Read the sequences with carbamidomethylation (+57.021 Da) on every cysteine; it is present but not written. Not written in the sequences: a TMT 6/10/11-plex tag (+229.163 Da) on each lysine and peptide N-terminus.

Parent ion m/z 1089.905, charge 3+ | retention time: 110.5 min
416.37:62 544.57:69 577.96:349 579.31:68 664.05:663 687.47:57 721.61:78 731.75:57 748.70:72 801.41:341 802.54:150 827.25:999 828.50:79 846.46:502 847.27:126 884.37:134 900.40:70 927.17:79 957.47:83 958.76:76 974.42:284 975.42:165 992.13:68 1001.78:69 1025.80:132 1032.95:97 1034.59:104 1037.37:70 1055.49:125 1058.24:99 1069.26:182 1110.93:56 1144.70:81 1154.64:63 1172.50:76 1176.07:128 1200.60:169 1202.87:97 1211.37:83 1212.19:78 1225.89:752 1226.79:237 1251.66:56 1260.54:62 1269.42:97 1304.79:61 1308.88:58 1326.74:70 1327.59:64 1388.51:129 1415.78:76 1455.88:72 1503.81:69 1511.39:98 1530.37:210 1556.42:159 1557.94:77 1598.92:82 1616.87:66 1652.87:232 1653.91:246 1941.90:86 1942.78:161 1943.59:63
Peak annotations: 1025.80 is y4, 1154.64 is y5 +E, 577.96 is y5²⁺, 1326.74 is y7 +GD, 664.05 is y7²⁺, 721.61 is y8²⁺ +D, 1652.87 is y10 +PN, 827.25 is y10²⁺, 927.17 is y12²⁺ +SL, 1034.59 is y14²⁺ +SQ, 1269.42 is y18²⁺, 416.37 is b2 +EG, 846.46 is b6, 974.42 is b7 +Q, 1200.60 is b9 +LL, 1415.78 is b11 +SQ, 1941.90 is b16, 1251.66 is y6-H2O, 1202.87 is y17-H2O²⁺, 957.47 is b7-NH3, 1598.92 is b13-NH3, 847.27 is b6+i, 975.42 is b7+i, 1327.59 is y7+i, 1653.91 is y10+i
Proposed peptide: EGIAMDQLLSQSLPNDGDEKYEK (99%)
Elemental formula: C133[13C]12H234N31[15N]3O48S
Monoisotopic mass: 3266.6949 Da
Intensity explained: 52%
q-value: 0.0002

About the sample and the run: Organism of origin: Homo sapiens. Enzyme used for proteolysis: trypsin. Data were collected with CID fragmentation on Orbitrap Fusion Lumos. Fragment tolerance: 0.5 m/z.